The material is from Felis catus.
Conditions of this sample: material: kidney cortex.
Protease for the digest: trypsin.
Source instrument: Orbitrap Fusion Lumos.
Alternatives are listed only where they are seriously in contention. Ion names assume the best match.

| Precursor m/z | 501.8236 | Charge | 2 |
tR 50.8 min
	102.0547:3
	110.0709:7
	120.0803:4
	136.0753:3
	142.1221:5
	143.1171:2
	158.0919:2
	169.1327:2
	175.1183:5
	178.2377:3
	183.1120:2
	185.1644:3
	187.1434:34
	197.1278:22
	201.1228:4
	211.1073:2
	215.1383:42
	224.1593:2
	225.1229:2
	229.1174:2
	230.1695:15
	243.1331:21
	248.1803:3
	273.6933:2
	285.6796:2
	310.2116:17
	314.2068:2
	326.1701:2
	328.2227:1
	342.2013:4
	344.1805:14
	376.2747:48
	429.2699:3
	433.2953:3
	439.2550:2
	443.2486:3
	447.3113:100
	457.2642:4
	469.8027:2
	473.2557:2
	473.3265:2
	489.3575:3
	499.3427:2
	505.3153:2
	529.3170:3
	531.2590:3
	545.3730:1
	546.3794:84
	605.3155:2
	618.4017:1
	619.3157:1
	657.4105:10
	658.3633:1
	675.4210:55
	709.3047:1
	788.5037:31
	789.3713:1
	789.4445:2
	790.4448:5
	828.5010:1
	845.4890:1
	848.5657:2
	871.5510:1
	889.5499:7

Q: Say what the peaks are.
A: 447.31 y2 | 546.38 y3 | 675.42 y4 | 376.27 y1 | 215.14 b2 | 187.14 a2 | 788.50 y5 | 197.13 b2-18 | 243.13 int(LE) | 310.21 b3-18 | 230.17 intact tag | 344.18 int(TLE) | 657.41 y4-18 | 889.55 y6 | 457.26 b4 | 342.20 int(LEV) | 201.12 int(EV-28) | 102.05 imm(E) | 443.25 int(TLEV) | 429.27 a4 | 326.17 int(TLE-18) | 229.12 int(EV) | 211.11 int(EV-18) | 225.12 int(LE-18) | 439.26 b4-18 | 328.22 b3

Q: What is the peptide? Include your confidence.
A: ITLEVAK(+229.16) (very high)

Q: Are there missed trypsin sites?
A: None present.

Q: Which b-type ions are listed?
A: b2, b3 and b4.

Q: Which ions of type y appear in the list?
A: y1, y2, y3, y4, y5 and y6.